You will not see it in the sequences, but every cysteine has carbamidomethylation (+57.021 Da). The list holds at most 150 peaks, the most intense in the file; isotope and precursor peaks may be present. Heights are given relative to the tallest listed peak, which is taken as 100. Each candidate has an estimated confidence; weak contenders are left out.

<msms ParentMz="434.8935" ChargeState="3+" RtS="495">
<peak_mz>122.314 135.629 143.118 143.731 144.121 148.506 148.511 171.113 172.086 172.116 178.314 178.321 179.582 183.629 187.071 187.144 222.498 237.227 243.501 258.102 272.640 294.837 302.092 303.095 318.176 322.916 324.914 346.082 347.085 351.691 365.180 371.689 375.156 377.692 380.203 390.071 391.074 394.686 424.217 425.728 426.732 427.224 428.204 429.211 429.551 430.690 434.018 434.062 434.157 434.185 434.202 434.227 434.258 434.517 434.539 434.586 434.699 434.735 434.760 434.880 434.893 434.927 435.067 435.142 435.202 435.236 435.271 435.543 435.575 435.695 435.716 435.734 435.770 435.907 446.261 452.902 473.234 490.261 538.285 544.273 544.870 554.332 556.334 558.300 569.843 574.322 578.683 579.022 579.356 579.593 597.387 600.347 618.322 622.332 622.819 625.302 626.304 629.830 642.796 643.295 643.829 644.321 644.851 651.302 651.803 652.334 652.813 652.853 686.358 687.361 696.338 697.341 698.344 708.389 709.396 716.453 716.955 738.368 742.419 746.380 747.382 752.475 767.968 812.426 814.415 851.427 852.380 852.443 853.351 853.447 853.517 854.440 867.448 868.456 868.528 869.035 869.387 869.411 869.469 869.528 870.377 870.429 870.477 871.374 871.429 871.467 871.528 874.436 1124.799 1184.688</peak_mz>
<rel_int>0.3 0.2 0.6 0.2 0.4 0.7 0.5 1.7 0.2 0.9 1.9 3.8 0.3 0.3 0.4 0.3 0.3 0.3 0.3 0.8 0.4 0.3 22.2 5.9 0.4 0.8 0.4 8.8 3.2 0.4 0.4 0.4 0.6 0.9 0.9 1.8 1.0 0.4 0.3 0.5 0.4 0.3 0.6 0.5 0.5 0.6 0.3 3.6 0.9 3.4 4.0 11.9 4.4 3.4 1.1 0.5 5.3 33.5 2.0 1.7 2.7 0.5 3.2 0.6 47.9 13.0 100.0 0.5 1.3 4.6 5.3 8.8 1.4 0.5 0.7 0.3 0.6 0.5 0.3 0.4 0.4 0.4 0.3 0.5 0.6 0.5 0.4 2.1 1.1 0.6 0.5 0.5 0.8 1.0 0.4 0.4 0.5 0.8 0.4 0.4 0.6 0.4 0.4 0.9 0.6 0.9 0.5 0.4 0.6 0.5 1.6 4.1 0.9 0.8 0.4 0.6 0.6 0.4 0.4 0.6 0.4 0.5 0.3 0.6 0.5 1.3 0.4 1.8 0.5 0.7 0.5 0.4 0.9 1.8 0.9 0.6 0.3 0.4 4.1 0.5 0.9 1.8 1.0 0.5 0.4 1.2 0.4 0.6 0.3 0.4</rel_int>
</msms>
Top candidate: DKGTAAGQQDIAK
Confidence: strong
Other possibilities: none close
PTMs: none | Precursor error: +0.9 ppm | Explained intensity: 3% | Backbone bonds with an ion: 6 of 12 | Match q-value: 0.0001 | Measured neutral mass: 1301.659 Da | Stretches of unproven order: D1-G3, T4-A5, D10-K13
Ion assignments: 446.261 [y4], 574.322 [y5], 351.691 [y6^2], 380.203 [y7^2], 558.300 [z5], 686.358 [z6], 814.415 [z8], 473.234 [b5], 544.273 [b6], 272.640 [b6^2], 365.180 [b8^2], 318.176 [c3], 490.261 [c5], 618.322 [c7], 746.380 [c8], 874.436 [c9], 371.689 [y7-NH3^2], 812.426 [y8-H2O], 434.893 [p^3], 687.361 [z6 isotope], 747.382 [c8 isotope]

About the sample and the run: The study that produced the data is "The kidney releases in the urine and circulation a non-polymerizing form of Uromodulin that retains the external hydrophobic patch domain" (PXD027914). Sample conditions: organism: Homo sapiens; method: Orbitrap Fusion Lumos, trypsin digest, EThcD. Proteolysis: trypsin. Fragmentation mode: EThcD.